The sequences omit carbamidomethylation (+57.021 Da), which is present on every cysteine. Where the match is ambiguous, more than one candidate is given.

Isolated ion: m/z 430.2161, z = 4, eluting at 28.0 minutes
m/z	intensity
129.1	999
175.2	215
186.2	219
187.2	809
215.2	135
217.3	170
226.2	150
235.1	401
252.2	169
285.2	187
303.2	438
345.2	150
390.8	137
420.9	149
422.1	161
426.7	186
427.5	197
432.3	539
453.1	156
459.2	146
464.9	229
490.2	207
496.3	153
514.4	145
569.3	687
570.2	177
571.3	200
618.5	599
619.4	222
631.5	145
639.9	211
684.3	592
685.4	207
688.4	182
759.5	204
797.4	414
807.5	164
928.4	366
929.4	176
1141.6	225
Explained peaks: {"y(1)": 175.2, "a(2)": 187.2, "b(2)": 215.2, "y(2)-H2O or y(4)++": 285.2, "y(2)": 303.2, "y(3)": 432.3, "y(11)+++": 459.2, "y(7)++": 464.9, "y(8)++": 514.4, "y(4)": 569.3, "y(4) M+1": 570.2, "y(9)++": 571.3, "y(10)++": 639.9, "y(5)": 684.3, "y(5) M+1": 685.4, "y(11)++": 688.4, "y(6)": 797.4, "y(7)": 928.4, "y(7) M+1": 929.4, "y(9)": 1141.6}
Ranking:
#1 DVKPHNVMIDHEQR (0.99)
PTMs: none | Calculated monoisotopic mass: 1716.8366 Da | Precursor mass error: -0.8 ppm | Bonds covered: 12 of 13 | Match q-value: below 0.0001

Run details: The sample under study is from Arabidopsis thaliana. Recorded for this sample: treatment: CLE45 peptide; material: roots; dose: 20 nM; time: 3 h treatment; extract: anti-GFP immunoprecipitate, gel lane 15-250 kDa. Proteins were digested with trypsin. The spectra were recorded on Orbitrap Fusion. Fragment tolerance: 0.5 m/z.